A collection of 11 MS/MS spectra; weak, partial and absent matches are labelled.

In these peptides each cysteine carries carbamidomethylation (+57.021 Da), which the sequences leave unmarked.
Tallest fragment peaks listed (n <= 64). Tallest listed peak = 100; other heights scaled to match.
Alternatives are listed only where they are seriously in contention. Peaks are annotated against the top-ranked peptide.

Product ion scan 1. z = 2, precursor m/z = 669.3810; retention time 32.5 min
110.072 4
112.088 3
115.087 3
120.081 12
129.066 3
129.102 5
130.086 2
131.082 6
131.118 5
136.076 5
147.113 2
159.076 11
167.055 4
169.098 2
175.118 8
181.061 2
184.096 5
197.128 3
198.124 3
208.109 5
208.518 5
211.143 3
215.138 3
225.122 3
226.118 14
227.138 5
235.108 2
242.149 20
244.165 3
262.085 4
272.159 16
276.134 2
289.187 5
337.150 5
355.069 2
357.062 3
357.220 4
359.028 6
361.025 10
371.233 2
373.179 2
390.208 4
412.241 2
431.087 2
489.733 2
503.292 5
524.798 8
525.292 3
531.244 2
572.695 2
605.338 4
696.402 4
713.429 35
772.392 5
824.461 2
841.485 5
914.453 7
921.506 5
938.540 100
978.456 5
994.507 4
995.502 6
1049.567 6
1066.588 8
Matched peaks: R-17 immonium = 112.088 | a2 = 131.082 | b2 = 159.076 | y1 = 175.118 | int(QP-28) = 198.124 | int(PL) = 211.143 | int(QP) = 226.118 | int(IQ) = 242.149 | a3 = 244.165 | b3 = 272.159 | y6^2+ = 357.220 | y3-17 = 373.179 | y3 = 390.208 | y7-18^2+ = 412.241 | y4 = 503.292 | y9-18^2+ = 524.798 | y9-17^2+ = 525.292 | y6-17 = 696.402 | y6 = 713.429 | y7-17 = 824.461 | y7 = 841.485 | y8-17 = 921.506 | y8 = 938.540 | y9-17 = 1049.567 | y9 = 1066.588
Candidate: SAIQPQPLLNTR
Posterior probability: 0.99
Close rivals: none in contention
Molecular formula: C58H100N18O18
Explained intensity: 64%
Order not fixed by the main ion series: S1-A2, P7-L8, N10-T11

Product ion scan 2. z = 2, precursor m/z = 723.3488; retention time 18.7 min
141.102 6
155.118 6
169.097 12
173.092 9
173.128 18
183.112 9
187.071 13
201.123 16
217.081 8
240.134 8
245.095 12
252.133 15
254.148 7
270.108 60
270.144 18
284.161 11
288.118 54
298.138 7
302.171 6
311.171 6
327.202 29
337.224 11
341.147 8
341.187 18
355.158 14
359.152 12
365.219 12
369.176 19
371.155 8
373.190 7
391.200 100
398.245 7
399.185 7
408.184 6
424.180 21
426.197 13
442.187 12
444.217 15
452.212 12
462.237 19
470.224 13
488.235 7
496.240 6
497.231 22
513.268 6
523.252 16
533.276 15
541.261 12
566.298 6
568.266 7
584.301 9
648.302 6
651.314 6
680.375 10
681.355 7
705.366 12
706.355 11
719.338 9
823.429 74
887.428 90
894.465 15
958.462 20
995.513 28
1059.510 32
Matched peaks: int(AP-28) = 141.102 | int(AP) = 169.097 | int(TA) = 173.092 | int(TV-28) = 173.128 | int(TV-18) = 183.112 | b2 = 187.071 | int(TV) = 201.123 | int(DT) = 217.081 | int(APA) = 240.134 | int(PM(+15.99)) = 245.095 | int(TAP-18) = 252.133 | b3-18 = 270.108 | int(TAP) = 270.144 | int(TVT-18) = 284.161 | b3 = 288.118 | int(TVT) = 302.171 | int(APAA) = 311.171 | y3-64 = 327.202 | int(PAAD) = 355.158 | b4-18 = 369.176 | y3-18 = 373.190 | y3 = 391.200 | int(PAADA) = 426.197 | y9^2+ = 444.217 | y4 = 462.237 | b5-18 = 470.224 | b5 = 488.235 | int(PAADAA) = 497.231 | y5 = 533.276 | b6-18 = 541.261 | y6-64 = 584.301 | y6 = 648.302 | y7 = 719.338 | y9-64 = 823.429 | y9 = 887.428 | y10-64 = 894.465 | y10 = 958.462 | y11-64 = 995.513 | y11 = 1059.510
Candidate: ADTVTAPAADAAPM(+15.99)K
Posterior probability: 0.98
Close rivals: none in contention
Molecular formula: C60H100N16O23S
Explained intensity: 78%
Order not fixed by the main ion series: A1-D2, P7-A8, P13-K15

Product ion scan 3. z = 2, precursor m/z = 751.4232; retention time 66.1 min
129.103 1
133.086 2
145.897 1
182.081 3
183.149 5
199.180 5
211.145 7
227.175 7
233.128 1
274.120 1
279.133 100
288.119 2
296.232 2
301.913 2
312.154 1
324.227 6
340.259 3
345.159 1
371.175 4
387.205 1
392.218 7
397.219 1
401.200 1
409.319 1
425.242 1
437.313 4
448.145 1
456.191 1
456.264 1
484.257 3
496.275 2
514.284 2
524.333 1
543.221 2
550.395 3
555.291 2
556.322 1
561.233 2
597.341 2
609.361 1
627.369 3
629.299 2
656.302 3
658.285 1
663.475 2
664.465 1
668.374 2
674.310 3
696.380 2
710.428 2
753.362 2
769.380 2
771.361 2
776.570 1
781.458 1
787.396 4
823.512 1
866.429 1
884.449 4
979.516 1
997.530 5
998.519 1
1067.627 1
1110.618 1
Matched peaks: y1 = 182.081 | int(PL-28) = 183.149 | a2 = 199.180 | int(PL) = 211.145 | b2 = 227.175 | y2 = 279.133 | int(SEA) = 288.119 | int(PLI) = 324.227 | b3 = 340.259 | int(CPL) = 371.175 | y3 = 392.218 | int(LSEA) = 401.200 | int(PLIL) = 437.313 | int(SEAC) = 448.145 | int(CPLI) = 484.257 | b6-18 = 609.361 | b6 = 627.369 | b7-18 = 769.380 | b7 = 787.396 | b8 = 884.449 | b9-18 = 979.516 | b9 = 997.530 | b10 = 1110.618
Candidate: LLLSEACPLILPY
Posterior probability: 0.99
Close rivals: none in contention
Molecular formula: C71H116N14O19S
Explained intensity: 73%
Order not fixed by the main ion series: S4-A6

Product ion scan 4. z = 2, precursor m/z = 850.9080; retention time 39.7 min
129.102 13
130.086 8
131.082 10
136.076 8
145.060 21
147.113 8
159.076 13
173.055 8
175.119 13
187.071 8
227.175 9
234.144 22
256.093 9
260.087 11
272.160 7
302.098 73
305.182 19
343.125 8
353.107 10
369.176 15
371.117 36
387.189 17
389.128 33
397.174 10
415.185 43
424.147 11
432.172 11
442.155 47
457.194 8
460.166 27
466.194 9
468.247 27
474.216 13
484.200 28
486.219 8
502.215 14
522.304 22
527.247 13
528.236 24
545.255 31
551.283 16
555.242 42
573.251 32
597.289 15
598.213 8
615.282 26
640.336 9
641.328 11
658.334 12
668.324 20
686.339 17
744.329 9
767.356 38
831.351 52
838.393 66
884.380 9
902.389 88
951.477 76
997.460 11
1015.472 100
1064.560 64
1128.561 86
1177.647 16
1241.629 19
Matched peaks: y1-18 = 129.102 | y1-17 = 130.086 | a2 = 131.082 | Y immonium = 136.076 | int(N(+0.98)G-28) = 145.060 | y1 = 147.113 | b2 = 159.076 | int(N(+0.98)G) = 173.055 | int(GE) = 187.071 | int(II) = 227.175 | y2 = 234.144 | b3-18 = 256.093 | int(SN(+0.98)G) = 260.087 | int(LAS) = 272.160 | int(N(+0.98)GE) = 302.098 | y3 = 305.182 | int(SN(+0.98)GE) = 389.128 | int(N(+0.98)GEI) = 415.185 | a5 = 432.172 | b5-18 = 442.155 | b5 = 460.166 | y4 = 468.247 | a6 = 545.255 | y5-64 = 551.283 | b6-18 = 555.242 | b6 = 573.251 | y5 = 615.282 | b7-18 = 668.324 | b7 = 686.339 | y6 = 744.329 | y7-64 = 767.356 | y7 = 831.351 | y8-64 = 838.393 | y8-18 = 884.380 | y8 = 902.389 | y9-64 = 951.477 | y9-18 = 997.460 | y9 = 1015.472 | y10-64 = 1064.560 | y10 = 1128.561 | y11-64 = 1177.647 | y11 = 1241.629
Candidate: ASN(+0.98)GEIILASEM(+15.99)YASK
Posterior probability: 0.98
Close rivals: none in contention
Molecular formula: C72H117N17O28S
Explained intensity: 80%
Order not fixed by the main ion series: A1-S2, N3-E5

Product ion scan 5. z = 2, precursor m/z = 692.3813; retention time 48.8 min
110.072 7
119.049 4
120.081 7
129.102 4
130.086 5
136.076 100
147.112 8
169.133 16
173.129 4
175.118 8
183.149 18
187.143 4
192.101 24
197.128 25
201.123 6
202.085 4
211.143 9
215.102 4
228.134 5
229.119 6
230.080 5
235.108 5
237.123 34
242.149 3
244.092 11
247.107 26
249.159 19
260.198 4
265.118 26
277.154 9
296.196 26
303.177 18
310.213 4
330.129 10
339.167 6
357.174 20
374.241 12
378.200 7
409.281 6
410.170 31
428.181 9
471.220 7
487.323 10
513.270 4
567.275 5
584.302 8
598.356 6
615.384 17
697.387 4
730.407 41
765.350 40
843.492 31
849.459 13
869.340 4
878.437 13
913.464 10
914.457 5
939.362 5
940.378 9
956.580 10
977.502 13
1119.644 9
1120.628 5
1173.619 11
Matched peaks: y1-18 = 129.102 | y1-17 = 130.086 | Y immonium = 136.076 | y1 = 147.112 | int(IN(+0.98)-28) = 201.123 | int(LN) = 228.134 | int(IN(+0.98)) = 229.119 | a2 = 237.123 | int(QL) = 242.149 | int(N(+0.98)Q) = 244.092 | b2-18 = 247.107 | int(YL-28) = 249.159 | y2 = 260.198 | b2 = 265.118 | int(YL) = 277.154 | int(IN(+0.98)Q) = 357.174 | y3 = 374.241 | int(TYL) = 378.200 | b3-18 = 410.170 | b3 = 428.181 | int(N(+0.98)QLN) = 471.220 | y4 = 487.323 | y5-17 = 598.356 | y5 = 615.384 | y6 = 730.407 | y7 = 843.492 | y8 = 956.580 | y9 = 1119.644
Candidate: YTYLIN(+0.98)QLNIK
Posterior probability: 0.99
Close rivals: none in contention
Molecular formula: C65H102N14O19
Explained intensity: 57%
Order not fixed by the main ion series: Y1-T2

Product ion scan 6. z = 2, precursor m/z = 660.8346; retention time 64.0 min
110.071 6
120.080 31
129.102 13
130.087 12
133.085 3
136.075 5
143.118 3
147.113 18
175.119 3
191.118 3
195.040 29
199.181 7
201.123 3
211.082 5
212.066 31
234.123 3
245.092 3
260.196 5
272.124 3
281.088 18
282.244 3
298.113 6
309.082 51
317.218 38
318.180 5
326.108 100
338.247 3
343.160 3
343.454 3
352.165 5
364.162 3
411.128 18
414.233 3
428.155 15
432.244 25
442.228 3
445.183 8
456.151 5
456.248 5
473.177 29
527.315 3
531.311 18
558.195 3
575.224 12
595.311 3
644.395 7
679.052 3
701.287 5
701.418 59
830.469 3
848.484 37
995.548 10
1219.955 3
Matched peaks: F immonium = 120.080 | y1-18 = 129.102 | y1-17 = 130.087 | y1 = 147.113 | b2-17 = 195.040 | b2 = 212.066 | y2 = 260.196 | int(VDG) = 272.124 | a3 = 298.113 | b3-17 = 309.082 | y3 = 317.218 | int(FGL) = 318.180 | b3 = 326.108 | int(FFG) = 352.165 | y4-18 = 414.233 | y4 = 432.244 | a4 = 445.183 | b4-17 = 456.151 | b4 = 473.177 | y5 = 531.311 | y6 = 644.395 | y7 = 701.418 | y8-18 = 830.469 | y8 = 848.484 | y9 = 995.548
Candidate: N(-17.03)NNFFGLVDGLK
Posterior probability: 0.35
Close rivals: NN(-17.03)NFFGLVDGLK (prob. 0.35); other (prob. 0.30)

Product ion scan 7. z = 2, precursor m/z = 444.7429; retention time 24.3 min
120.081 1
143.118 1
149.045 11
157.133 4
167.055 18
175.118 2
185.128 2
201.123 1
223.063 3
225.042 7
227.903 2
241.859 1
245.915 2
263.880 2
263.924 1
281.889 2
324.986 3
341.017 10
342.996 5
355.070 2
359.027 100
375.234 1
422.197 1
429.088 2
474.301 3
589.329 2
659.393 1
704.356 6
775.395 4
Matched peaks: a2 = 157.133 | y1 = 175.118 | b2 = 185.128 | y3 = 375.234 | y4 = 474.301 | y5 = 589.329 | y6 = 704.356 | y7 = 775.395
Candidate: LADDVLSR
Posterior probability: 0.90
Close rivals: none in contention
Molecular formula: C37H65N11O14
Explained intensity: 12%
Order not fixed by the main ion series: L6-S7

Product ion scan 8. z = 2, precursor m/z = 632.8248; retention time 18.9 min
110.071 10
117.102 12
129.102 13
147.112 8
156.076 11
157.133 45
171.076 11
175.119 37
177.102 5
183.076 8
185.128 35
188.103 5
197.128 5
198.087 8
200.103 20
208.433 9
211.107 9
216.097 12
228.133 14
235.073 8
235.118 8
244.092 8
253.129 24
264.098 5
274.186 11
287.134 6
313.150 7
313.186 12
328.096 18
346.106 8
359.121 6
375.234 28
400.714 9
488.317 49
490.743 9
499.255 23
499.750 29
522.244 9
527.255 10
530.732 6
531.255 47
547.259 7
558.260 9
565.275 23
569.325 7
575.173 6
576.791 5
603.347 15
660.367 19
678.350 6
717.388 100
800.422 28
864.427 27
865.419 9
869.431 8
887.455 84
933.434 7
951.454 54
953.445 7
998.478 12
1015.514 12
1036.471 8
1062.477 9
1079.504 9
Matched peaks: a2 = 157.133 | y1 = 175.119 | b2 = 185.128 | int(QS-28) = 188.103 | int(QS-18) = 198.087 | int(AQ) = 200.103 | int(QS) = 216.097 | int(SM(+15.99)) = 235.073 | y2 = 274.186 | int(AQS) = 287.134 | b3 = 313.186 | y3 = 375.234 | y4 = 488.317 | y10-18^2+ = 531.255 | b5 = 547.259 | y5 = 603.347 | y6 = 660.367 | y7 = 717.388 | y8-64 = 800.422 | y8 = 864.427 | y9-64 = 887.455 | y9-18 = 933.434 | y9 = 951.454 | y10-64 = 1015.514 | y10-17 = 1062.477 | y10 = 1079.504
Candidate: LAQSM(+15.99)GGDITVR picked at isotope +1
Posterior probability: 0.99
Close rivals: none in contention
Molecular formula: C51H90N16O19S
Explained intensity: 64%
Order not fixed by the main ion series: L1-A2

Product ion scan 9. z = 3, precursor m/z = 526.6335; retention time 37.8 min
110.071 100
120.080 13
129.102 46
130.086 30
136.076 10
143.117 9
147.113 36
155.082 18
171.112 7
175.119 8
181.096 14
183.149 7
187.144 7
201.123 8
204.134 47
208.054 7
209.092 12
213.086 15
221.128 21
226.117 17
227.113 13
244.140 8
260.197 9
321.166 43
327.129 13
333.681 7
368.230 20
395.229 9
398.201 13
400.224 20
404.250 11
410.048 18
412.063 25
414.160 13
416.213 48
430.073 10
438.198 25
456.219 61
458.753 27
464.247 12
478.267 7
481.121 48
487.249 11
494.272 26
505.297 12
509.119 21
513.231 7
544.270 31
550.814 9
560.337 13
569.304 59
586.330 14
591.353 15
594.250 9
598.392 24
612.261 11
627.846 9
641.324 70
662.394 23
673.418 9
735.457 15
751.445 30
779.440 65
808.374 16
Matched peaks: H immonium = 110.071 | y1-18 = 129.102 | y1-17 = 130.086 | y1 = 147.113 | b2-17 = 227.113 | b2 = 244.140 | y2 = 260.197 | b6^2+ = 333.681 | y7-64^2+ = 368.230 | y7^2+ = 400.224 | b4 = 456.219 | b8^2+ = 458.753 | y4 = 478.267 | b9^2+ = 494.272 | y9^2+ = 505.297 | b10^2+ = 550.814 | b5 = 569.304 | b11^2+ = 586.330 | y5 = 591.353 | y6-64 = 598.392 | y6 = 662.394 | a7 = 751.445 | b7 = 779.440
Candidate: SRPDIPLHALAM(+15.99)LK
Posterior probability: 0.99
Close rivals: none in contention
Molecular formula: C70H120N20O19S
Explained intensity: 47%
Order not fixed by the main ion series: S1-R2, P3-D4

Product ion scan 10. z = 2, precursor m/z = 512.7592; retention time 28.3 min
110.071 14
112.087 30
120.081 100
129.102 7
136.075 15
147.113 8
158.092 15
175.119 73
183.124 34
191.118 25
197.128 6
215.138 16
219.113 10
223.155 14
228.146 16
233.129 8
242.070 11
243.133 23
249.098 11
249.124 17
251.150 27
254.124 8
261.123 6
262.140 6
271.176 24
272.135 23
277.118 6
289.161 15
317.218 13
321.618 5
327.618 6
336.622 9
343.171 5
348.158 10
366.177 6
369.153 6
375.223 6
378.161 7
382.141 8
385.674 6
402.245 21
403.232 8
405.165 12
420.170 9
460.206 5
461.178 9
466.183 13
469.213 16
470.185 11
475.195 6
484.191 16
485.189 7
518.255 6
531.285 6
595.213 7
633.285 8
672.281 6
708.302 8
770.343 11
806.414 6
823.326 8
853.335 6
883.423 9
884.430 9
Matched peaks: no assignments
Candidate: none found

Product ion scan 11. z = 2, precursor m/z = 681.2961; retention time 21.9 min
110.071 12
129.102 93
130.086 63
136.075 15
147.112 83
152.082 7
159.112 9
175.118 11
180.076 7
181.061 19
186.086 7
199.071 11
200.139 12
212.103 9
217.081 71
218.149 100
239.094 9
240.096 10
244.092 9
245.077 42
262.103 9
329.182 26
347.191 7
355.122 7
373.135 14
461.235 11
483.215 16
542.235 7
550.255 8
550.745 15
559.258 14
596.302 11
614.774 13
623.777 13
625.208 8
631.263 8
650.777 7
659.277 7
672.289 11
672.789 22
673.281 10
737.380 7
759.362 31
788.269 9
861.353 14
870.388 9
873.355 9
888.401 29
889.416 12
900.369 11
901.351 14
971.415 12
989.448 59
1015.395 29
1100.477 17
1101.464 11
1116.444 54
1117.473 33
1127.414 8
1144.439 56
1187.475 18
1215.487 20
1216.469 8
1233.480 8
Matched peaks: y1-18 = 129.102 | y1-17 = 130.086 | Y immonium = 136.075 | y1 = 147.112 | y2-18 = 200.139 | a2 = 217.081 | y2 = 218.149 | int(NE) = 244.092 | b2 = 245.077 | y3-18 = 329.182 | y3 = 347.191 | b3-18 = 355.122 | b3 = 373.135 | y4 = 461.235 | y9-18^2+ = 550.255 | y9-17^2+ = 550.745 | y9^2+ = 559.258 | y10-18^2+ = 614.774 | y10^2+ = 623.777 | b5 = 625.208 | prec-18^2+ = 672.289 | y6 = 737.380 | b6 = 788.269 | y7-18 = 870.388 | a7 = 873.355 | y7 = 888.401 | b7 = 901.351 | y8 = 989.448 | b8 = 1015.395 | y9-17 = 1100.477 | a9 = 1116.444 | b9-17 = 1127.414 | b9 = 1144.439 | a10 = 1187.475 | b10 = 1215.487
Candidate: DEQTEYLNEAK + a sodium ion in place of a proton (+21.982 Da) (site open)
Posterior probability: 0.90
Close rivals: none in contention

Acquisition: Peptides were generated by digestion with trypsin. Mass spectrometer Q Exactive, fragmentation HCD.